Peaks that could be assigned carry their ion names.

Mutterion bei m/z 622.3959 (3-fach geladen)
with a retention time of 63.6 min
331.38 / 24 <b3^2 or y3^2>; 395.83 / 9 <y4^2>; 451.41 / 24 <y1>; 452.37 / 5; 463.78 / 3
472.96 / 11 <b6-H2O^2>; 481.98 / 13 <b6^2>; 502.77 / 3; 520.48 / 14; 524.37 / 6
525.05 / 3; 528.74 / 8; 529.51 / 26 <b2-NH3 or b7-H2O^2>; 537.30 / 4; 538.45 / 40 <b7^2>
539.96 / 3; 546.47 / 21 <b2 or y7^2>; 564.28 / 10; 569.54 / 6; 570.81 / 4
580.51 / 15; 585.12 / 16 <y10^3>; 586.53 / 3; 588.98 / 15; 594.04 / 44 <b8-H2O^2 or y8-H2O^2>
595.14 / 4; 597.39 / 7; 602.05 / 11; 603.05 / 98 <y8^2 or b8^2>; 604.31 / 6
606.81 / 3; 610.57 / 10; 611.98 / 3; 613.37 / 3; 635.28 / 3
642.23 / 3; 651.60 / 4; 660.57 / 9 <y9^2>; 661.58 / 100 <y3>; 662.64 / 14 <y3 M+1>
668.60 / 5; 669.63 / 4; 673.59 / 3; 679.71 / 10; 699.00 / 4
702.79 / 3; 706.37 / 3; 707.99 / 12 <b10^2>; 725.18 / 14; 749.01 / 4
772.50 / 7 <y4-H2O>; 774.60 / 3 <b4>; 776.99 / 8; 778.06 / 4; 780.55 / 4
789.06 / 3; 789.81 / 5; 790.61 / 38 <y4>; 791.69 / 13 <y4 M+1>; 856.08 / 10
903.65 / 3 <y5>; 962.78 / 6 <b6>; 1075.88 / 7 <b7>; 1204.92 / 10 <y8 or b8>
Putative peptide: LK[TMTpro]DISTLEPLK[TMTpro] - leaning, 70%; alternatively IK[TMTpro]DLSTIEPLK[TMTpro] - doubtful, 30%
Observed mass: 1864.166 Da

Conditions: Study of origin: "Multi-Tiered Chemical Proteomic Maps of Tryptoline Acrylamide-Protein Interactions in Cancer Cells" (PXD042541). Sample: Homo sapiens. The study maps protein targets of stereochemically defined, alkyne-tagged tryptoline acrylamide electrophiles (stereoprobes) in human cancer cells. It combines protein-directed and cysteine-directed activity-based protein profiling of compound-treated cells. Each run appears to combine several compound treatments in one multiplexed sample. The sample: strain: Ramos; material: cells. Digestion of the proteins employed trypsin. MS/MS fragmentation: CID. Fragment m/z values are accurate only to about 0.5.